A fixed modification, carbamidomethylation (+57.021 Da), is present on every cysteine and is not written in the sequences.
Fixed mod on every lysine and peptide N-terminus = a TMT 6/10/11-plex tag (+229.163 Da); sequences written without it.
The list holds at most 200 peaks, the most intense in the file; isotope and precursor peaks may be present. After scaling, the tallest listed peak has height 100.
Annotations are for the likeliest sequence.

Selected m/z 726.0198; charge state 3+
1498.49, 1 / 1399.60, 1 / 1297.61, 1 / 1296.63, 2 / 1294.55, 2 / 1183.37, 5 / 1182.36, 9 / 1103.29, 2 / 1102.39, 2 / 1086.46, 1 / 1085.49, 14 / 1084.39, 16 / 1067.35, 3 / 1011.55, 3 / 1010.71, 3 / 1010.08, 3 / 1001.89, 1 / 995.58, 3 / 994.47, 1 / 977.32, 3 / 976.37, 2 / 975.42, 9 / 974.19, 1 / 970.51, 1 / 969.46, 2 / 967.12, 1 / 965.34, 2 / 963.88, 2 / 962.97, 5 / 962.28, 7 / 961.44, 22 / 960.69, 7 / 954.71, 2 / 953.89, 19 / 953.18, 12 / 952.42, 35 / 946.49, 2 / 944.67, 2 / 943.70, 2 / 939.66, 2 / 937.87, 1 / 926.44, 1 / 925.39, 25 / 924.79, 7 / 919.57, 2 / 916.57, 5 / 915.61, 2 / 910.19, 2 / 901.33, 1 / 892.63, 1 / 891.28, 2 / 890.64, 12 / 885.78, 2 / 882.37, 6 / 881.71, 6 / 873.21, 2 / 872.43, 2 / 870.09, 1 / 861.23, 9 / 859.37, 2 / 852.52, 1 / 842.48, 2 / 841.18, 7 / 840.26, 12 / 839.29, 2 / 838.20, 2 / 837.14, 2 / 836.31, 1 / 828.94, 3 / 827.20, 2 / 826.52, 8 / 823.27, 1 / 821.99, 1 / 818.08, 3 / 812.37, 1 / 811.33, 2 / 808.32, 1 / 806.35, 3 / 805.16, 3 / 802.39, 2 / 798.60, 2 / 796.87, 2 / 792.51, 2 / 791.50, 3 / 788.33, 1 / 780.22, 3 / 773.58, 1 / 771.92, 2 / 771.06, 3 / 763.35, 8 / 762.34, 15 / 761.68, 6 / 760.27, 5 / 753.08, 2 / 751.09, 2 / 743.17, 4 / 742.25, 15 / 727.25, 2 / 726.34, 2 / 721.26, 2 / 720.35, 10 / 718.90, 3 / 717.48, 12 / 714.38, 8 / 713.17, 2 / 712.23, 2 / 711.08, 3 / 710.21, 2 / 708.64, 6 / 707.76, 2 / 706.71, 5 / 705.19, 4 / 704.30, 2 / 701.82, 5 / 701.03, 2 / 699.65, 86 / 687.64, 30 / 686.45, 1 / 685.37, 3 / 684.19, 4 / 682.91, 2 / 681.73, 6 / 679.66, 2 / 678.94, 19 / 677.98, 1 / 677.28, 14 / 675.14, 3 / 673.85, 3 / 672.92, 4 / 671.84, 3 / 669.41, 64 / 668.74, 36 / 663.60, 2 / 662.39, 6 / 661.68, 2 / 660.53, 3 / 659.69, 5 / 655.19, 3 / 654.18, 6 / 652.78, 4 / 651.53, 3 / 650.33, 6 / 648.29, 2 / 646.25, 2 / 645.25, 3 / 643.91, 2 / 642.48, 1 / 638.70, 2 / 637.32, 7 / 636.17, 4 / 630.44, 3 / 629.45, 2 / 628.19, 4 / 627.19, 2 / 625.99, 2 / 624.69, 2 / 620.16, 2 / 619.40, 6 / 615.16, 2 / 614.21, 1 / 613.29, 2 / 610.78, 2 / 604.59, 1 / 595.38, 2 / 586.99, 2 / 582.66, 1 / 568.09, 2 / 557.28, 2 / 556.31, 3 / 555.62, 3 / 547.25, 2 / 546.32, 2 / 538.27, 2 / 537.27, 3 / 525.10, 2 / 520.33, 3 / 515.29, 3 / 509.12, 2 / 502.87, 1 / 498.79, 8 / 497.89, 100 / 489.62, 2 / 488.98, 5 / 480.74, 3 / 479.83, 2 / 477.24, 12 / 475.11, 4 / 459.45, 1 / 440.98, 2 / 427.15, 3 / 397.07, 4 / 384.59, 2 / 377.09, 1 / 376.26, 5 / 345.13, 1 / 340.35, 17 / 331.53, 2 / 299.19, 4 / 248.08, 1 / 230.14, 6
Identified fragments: 497.89 [y5++], 668.74 [y8++], 340.35 [y3++], 1084.39 [b8-H3PO4+], 742.25 [b5-H3PO4+], 762.34 [y10++], 1085.49 [b8-H3PO4+ 13C], 890.64 [y12++], 717.48 [y9-H2O++], 840.26 [b5+], 720.35 [p-H2O+++], 1182.36 [b8+], 841.18 [b5+ 13C], 654.18 [b3+], 1183.37 [b8+ 13C], 376.26 [y1+], 743.17 [b5-H3PO4+ 13C], 397.07 [b1+], 1067.35 [b7+], 655.19 [b3+ 13C], 556.31 [b3-H3PO4+], 969.46 [b7-H3PO4+], 970.51 [b7-H3PO4+ 13C], 377.09 [y1+ 13C]
Peptide: S(+79.97)QEADVQDWEFRK, probability 99%
PTMs: phosphorylation on S1; Mass error: -1.3 ppm; Protein: 182 kDa tankyrase-1-binding protein (TNKS1BP1, Q9C0C2); Protein positions: 836-848; Taxon: Homo sapiens; Stretches of unproven order: Q2-E3, A4-D5, V6-Q7, W9-E10, F11-R12

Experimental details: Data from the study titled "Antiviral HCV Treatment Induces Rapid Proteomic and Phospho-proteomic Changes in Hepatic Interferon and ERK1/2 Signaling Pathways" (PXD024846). Taxonomy: Homo sapiens. The sample: material: liver biopsy; clinical group: chronic hepatitis C virus infection; treatment: before and after direct-acting antiviral therapy mixed in TMT plex. Data were collected on Orbitrap Fusion. Fragment masses are of low resolution, good to about 0.5 m/z.